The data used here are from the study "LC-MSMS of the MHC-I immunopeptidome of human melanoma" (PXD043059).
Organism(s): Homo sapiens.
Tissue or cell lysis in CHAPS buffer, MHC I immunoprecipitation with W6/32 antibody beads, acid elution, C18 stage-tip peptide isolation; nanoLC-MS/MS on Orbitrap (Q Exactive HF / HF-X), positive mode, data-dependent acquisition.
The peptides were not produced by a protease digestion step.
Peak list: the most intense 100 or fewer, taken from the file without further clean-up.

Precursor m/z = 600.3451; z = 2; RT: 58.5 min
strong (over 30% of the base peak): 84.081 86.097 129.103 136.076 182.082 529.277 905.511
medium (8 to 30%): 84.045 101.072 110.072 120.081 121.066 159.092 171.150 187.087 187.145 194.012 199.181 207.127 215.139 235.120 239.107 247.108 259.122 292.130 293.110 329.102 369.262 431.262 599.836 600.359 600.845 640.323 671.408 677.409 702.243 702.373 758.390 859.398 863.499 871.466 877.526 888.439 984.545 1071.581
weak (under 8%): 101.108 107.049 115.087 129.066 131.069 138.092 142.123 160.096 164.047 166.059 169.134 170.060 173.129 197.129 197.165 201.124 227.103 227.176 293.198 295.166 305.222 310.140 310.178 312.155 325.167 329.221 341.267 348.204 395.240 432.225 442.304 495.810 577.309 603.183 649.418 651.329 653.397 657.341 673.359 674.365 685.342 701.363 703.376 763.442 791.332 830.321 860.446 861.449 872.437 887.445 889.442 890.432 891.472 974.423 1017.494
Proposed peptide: KSILTQPHLY (confidence 0.99)
Modifications: none | Molecular formula: C56H90N14O15 | Calculated monoisotopic mass: 1198.6710 Da | Precursor mass error: +3.9 ppm | Matched intensity: 44% | Backbone bonds with an ion: 9 of 9 | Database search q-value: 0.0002 | Source protein: Protein transport protein Sec16A (SEC16A, O15027) | Location: 1831-1840
Assignments:
* 182.082 = y1 +Y
* 295.166 = y2 +L
* 432.225 = y3 +H
* 529.277 = y4 +P
* 657.341 = y5 +Q
* 758.390 = y6 +T
* 871.466 = y7 +L
* 984.545 = y8 +I
* 1071.581 = y9 +S
* 329.221 = b3 +KSI
* 442.304 = b4 +L
* 671.408 = b6 +TQ
* 905.511 = b8 +PH
* 640.323 = y5-NH3
* 653.397 = b6-H2O
* 101.108 = a1
* 877.526 = a8
* 348.204 = int. PHL
* 84.045 = Imm-Q-NH3
* 84.081 = Imm-K-NH3
* 86.097 = Imm-L/I
* 101.072 = Imm-Q
* 110.072 = Imm-H
* 136.076 = Imm-Y